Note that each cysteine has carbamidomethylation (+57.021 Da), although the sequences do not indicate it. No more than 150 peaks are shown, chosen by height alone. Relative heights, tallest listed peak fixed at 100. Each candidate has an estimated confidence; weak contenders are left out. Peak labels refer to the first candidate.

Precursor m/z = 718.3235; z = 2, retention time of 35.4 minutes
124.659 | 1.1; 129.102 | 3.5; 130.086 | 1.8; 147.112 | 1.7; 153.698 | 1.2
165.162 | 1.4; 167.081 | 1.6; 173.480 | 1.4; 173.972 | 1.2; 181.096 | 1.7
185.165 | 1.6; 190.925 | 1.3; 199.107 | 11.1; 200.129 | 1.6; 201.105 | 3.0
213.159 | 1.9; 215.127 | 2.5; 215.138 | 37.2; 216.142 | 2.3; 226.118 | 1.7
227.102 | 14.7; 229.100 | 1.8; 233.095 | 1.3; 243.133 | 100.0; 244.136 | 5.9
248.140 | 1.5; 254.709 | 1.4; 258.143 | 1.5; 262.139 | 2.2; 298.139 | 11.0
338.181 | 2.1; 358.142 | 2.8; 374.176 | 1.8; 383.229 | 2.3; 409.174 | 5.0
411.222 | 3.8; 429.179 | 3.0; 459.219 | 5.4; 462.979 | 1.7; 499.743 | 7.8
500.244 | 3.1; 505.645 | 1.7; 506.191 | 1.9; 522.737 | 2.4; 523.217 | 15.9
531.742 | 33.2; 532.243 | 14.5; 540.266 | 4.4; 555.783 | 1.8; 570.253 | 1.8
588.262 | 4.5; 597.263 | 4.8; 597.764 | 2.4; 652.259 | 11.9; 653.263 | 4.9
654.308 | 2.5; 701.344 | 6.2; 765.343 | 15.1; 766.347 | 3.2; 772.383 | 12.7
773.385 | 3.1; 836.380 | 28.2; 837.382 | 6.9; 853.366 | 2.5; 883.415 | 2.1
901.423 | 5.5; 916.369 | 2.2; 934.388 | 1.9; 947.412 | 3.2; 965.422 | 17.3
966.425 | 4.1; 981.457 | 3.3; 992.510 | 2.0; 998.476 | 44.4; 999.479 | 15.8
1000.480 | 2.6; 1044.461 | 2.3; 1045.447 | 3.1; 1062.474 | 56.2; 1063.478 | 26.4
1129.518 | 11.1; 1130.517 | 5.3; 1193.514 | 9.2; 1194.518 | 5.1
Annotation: 129.102 y1-H2O, 130.086 y1-NH3, 147.112 y1, 199.107 int(PE-CO), 201.105 int(MP-CO), 215.138 a2, 216.142 a2 13C, 227.102 int(PE), 229.100 int(MP), 243.133 b2, 244.136 b2 13C, 262.139 y2, 298.139 int(PEA), 358.142 int(EMP), 374.176 b3, 409.174 y3, 411.222 int(PEAL), 429.179 int(MPEA), 459.219 y4-CH4SO, 499.743 y9-CH4SO++, 500.244 y9-CH4SO++ 13C, 506.191 y4-NH3, 522.737 y9-H2O++, 523.217 y4, 531.742 y9++, 532.243 y9++ 13C, 540.266 int(PEALE), 588.262 y10-H2O++, 597.263 y10++, 597.764 y10++ 13C, 652.259 y5, 653.263 y5 13C, 654.308 int(PEALEN), 701.344 y6-CH4SO, 765.343 y6, 766.347 y6 13C, 772.383 y7-CH4SO, 773.385 y7-CH4SO 13C, 836.380 y7, 837.382 y7 13C, 901.423 y8-CH4SO, 947.412 y8-H2O, 965.422 y8, 966.425 y8 13C, 998.476 y9-CH4SO, 999.479 y9-CH4SO 13C, 1000.480 y9-CH4SO 13C2, 1044.461 y9-H2O, 1045.447 y9-NH3, 1062.474 y9, 1063.478 y9 13C, 1129.518 y10-CH4SO, 1130.517 y10-CH4SO 13C, 1193.514 y10, 1194.518 y10 13C
Best candidate: IEMPEALENM(+15.99)DK
Match confidence: very high
Backbone bonds with an ion: 10 of 11; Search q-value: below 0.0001; Protein: Pyruvate kinase (Fjoh_1141, A5FKV1); Precursor neutral mass: 1434.632 Da

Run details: The sample originates from Flavobacterium johnsoniae UW101. Experimental condition: strain: UW101; extract: SDS-PAGE gel bands, trypsin digest. Proteolysis: trypsin. MS/MS acquired on Orbitrap Fusion Lumos.